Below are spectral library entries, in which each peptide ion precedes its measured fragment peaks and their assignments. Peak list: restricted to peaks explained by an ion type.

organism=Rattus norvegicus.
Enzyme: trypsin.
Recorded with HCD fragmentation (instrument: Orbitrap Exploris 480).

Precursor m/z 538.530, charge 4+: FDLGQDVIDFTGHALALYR
120.081 25% imm. F
235.108 34% a2
422.251 28% y7 2+
451.262 20% y3
501.276 23% y9 2+
522.302 20% y4
574.815 51% y10 2+
632.327 100% y11 2+
635.391 55% y5
676.295 71% b6
688.871 60% y12 2+
706.425 89% y6
843.475 25% y7
900.509 54% y8
1001.548 37% y9
Estimated confidence: 99%

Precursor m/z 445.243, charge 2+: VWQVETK
129.102 36% y1-H2O
130.087 13% y1-NH3
147.113 16% y1
159.092 25% imm. W
201.123 30% int. VE-CO
229.118 21% int. VE
230.148 10% y2-H2O
248.160 41% y2
258.160 41% a2
286.155 16% b2
315.146 21% int. WQ
359.192 28% y3-H2O
377.204 27% y3
414.214 14% b3
476.274 45% y4
586.317 41% y5-H2O
587.306 95% y5-NH3
604.325 96% y5
790.410 100% y6
Estimated confidence: 99%

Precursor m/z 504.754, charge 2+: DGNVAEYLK
129.102 31% y1-H2O
136.075 100% imm. Y
147.114 28% y1
260.195 29% y2
287.100 25% b3
312.178 29% y5 2+
423.259 38% y3
552.302 36% y4
623.336 100% y5
722.419 43% y6
Estimated confidence: 99%

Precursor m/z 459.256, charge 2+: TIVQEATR
187.144 38% a2
215.140 11% b2
347.204 12% y3
476.245 17% y4
604.306 48% y5
703.372 100% y6
Estimated confidence: 99%